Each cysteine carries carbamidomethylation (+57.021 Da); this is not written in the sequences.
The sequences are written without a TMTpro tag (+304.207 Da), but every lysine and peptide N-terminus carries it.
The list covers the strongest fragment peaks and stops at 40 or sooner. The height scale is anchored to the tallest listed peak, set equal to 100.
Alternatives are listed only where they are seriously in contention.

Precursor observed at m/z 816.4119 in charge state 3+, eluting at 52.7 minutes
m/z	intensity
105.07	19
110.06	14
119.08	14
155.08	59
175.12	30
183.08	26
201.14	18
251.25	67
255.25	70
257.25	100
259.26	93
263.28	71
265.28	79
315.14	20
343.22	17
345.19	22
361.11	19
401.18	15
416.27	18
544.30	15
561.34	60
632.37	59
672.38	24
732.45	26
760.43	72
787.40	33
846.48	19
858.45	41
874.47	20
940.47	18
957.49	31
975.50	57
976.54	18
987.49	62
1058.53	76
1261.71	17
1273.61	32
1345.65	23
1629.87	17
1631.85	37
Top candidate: AGQAQNTQASQAEADQQQIR
Conf.: secure, 99%
Molecular formula: C92[13C]7H164N32[15N]2O38
Matched intensity: 37%
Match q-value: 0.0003
Neutral mass: 2446.214 Da
Order taken from the database: A1-Q3, T7-A9, S10-Q11, Q18-I19
Fragment assignments:
- y1, 175.12
- y3, 416.27
- y5, 672.38
- y6, 787.40
- y7, 858.45
- y8, 987.49
- y9, 1058.53
- y11, 1273.61
- b3, 561.34
- b4, 632.37
- b5, 760.43
- b6, 874.47
- b3-NH3, 544.30
- a6, 846.48

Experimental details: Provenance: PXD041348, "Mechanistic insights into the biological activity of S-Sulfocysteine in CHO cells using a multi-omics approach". This sample is of Cricetulus griseus origin. The digesting enzyme was trypsin. Spectra were acquired on timsTOF Pro.